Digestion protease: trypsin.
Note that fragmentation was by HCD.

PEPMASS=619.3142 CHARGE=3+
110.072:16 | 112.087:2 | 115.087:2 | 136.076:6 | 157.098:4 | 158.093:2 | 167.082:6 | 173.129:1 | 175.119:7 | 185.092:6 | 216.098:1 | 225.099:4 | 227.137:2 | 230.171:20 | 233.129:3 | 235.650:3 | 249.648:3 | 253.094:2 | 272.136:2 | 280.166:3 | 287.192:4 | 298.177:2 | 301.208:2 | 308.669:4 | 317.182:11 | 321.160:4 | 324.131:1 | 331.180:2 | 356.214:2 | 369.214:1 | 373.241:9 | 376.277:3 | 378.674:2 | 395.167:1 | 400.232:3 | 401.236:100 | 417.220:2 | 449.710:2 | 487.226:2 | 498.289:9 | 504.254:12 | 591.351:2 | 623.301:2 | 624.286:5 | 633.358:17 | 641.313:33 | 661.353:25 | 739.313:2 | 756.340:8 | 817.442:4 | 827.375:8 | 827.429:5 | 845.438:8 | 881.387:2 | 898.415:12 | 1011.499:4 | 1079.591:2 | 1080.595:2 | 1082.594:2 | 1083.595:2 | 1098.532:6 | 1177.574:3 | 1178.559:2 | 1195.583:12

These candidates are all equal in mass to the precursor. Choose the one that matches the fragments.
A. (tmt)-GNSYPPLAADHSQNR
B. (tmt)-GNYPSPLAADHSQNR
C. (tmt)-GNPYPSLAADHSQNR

C, sequence (tmt)-GNPYPSLAADHSQNR.

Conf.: very strong
Assigned peaks: 401.236 (b2), 641.313 (y5), 661.353 (b4), 230.171 (cleaved tag), 633.358 (a4), 110.072 (H immonium), 1195.583 (y11), 504.254 (y4), 898.415 (y8), 373.241 (a2), 498.289 (b3), 827.375 (y7), 845.438 (b6), 756.340 (y6), 175.119 (y1), 136.076 (Y immonium), 185.092 (internal-PS), 167.082 (internal-PS-H2O), 1098.532 (y10), 827.429 (b6-H2O), 624.286 (y5-NH3), 225.099 (internal-HS), 287.192 (b1), 321.160 (y5 2+), 157.098 (internal-PS-CO), 1011.499 (y9), 817.442 (a6), 280.166 (internal-PSL-H2O), 1177.574 (y11-H2O), 298.177 (internal-PSL), 158.093 (y1-NH3), 623.301 (y5-H2O), 253.094 (internal-DH), 417.220 (y3), 449.710 (y8 2+), 112.087 (R-NH3 immonium), 272.136 (y2-NH3), 1083.595 (b9-H2O isotope), 1178.559 (y11-NH3), 1082.594 (b9-H2O), 487.226 (y4-NH3), 739.313 (y6-NH3), 881.387 (y8-NH3), 378.674 (y6 2+), 216.098 (internal-SQ), 395.167 (internal-AADH), 324.131 (internal-ADH), 369.214 (internal-PSLA)